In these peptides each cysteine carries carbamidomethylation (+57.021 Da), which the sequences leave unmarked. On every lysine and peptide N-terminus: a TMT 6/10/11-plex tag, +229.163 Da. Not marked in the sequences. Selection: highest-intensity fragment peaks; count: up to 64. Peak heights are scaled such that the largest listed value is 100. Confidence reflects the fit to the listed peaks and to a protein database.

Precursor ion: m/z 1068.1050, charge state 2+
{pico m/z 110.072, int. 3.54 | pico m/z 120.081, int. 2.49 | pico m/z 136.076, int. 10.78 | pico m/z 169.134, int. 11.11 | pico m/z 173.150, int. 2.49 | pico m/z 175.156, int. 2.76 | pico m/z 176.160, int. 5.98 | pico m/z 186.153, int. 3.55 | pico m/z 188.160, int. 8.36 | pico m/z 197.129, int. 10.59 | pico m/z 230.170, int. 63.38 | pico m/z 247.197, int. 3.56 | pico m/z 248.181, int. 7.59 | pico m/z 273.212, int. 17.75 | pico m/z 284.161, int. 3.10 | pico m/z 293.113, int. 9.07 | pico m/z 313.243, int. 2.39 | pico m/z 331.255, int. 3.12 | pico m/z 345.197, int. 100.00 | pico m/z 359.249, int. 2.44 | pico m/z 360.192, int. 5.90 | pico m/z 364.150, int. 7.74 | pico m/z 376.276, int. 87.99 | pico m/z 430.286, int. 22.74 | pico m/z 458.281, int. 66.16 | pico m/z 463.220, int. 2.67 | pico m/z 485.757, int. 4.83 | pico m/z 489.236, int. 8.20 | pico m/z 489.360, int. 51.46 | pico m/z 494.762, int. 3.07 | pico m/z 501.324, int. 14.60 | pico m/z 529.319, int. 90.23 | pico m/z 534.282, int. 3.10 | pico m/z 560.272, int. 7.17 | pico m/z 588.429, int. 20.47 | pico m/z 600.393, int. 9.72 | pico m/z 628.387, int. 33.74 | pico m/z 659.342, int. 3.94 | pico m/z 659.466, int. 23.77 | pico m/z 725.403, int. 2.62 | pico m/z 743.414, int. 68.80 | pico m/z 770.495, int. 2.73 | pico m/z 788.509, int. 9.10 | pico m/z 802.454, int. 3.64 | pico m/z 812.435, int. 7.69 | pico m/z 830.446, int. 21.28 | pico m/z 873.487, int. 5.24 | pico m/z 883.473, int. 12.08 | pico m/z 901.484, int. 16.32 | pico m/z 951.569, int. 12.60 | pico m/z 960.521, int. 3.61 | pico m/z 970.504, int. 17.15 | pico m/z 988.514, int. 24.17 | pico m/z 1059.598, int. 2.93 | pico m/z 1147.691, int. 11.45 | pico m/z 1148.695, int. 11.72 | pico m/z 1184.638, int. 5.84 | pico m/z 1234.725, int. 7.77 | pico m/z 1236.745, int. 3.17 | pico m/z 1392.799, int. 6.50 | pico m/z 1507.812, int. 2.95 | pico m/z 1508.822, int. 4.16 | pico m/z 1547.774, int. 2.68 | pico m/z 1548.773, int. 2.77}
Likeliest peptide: DLAVDSASPVYQ[+0.9840]AVIK
Match confidence: very high, 99%
Elemental formula: C91[13C]8H161N19[15N]2O30 | Explained intensity: 92% | Cleavages seen: 14 of 15 | From protein: LIM domain-binding protein 3 (Ldb3, Q9JKS4) | Protein's organism: Mus musculus | Observed mass: 2134.195 Da | Residues the ladder does not order: P9-V10
Peak assignments:
Y immonium 136.08
int(PV-CO) 169.13
int(PV) 197.13
tag ion 230.17
int(SPV) 284.16
int(YQ[+0.9840]) 293.11
b1 345.20
y1-NH3 359.25
int(PVY) 360.19
int(YQ[+0.9840]A) 364.15
y1 376.28
a2 430.29
b2 458.28
int(VYQ[+0.9840]A) 463.22
int(PVYQ[+0.9840]) 489.24
y2 489.36
a3 501.32
b3 529.32
int(PVYQ[+0.9840]A) 560.27
y3 588.43
a4 600.39
b4 628.39
int(PVYQ[+0.9840]AV) 659.34
y4 659.47
b5-H2O 725.40
b5 743.41
y5 788.51
a6 802.45
b6-H2O 812.44
b6 830.45
a7 873.49
b7-H2O 883.47
b7 901.48
y6 951.57
a8 960.52
b8-H2O 970.50
b8 988.51
parent-NH3^2 1059.60
y8 1147.69
y8 M+1 1148.70
b10 1184.64
y9 1234.73
y11 1392.80
y12 1507.81
y12 M+1 1508.82
b13 1547.77
b13 M+1 1548.77

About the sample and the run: Species sampled: Mus musculus. The sample: strain: C57BL/6 background; material: tibialis anterior muscle; health: mixed: healthy and Duchenne muscular dystrophy models; multiplexed genotypes: wild type, mdx, mdx52 (3 mice each); fraction: IEF fraction 15. Proteins were digested with trypsin. Instrument = Q Exactive; fragmentation = HCD.